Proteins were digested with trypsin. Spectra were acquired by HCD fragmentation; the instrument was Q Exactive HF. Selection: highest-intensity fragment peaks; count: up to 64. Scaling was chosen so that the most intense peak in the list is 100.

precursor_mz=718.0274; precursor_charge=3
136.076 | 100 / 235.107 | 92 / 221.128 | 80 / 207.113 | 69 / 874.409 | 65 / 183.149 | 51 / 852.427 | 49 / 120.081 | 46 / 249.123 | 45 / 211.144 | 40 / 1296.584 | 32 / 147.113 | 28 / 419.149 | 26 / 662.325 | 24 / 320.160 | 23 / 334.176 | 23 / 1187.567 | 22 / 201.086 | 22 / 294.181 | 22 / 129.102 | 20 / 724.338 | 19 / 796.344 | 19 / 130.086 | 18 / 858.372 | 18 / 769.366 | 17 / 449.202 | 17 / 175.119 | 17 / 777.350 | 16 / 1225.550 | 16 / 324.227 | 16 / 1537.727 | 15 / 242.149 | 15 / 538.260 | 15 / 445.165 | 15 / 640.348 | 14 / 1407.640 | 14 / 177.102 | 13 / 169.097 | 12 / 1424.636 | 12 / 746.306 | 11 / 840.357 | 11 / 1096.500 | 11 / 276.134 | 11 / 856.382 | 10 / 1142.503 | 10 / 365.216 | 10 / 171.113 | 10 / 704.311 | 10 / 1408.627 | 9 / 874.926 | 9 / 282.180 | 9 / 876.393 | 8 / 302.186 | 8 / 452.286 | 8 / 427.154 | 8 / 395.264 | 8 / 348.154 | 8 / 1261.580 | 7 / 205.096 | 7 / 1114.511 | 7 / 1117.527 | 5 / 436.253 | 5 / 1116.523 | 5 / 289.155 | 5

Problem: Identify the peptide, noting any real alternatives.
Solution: {"YAVAPILQAEEDKWYAER": "very high, 99%"}

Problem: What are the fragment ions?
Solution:
imm. Y: 136.076
y1+: 175.119
a2+: 207.113
b2+: 235.107
internal AVA: 242.149
internal API: 282.180
internal PIL: 324.227
b3+: 334.176
internal APIL: 395.264
internal PILQ: 452.286
y4+: 538.260
y11-NH3++: 704.311
y5+: 724.338
y12++: 769.366
y6+: 852.427
y8+: 1096.500
y9+: 1225.550
y10+: 1296.584
y11+: 1424.636
y12+: 1537.727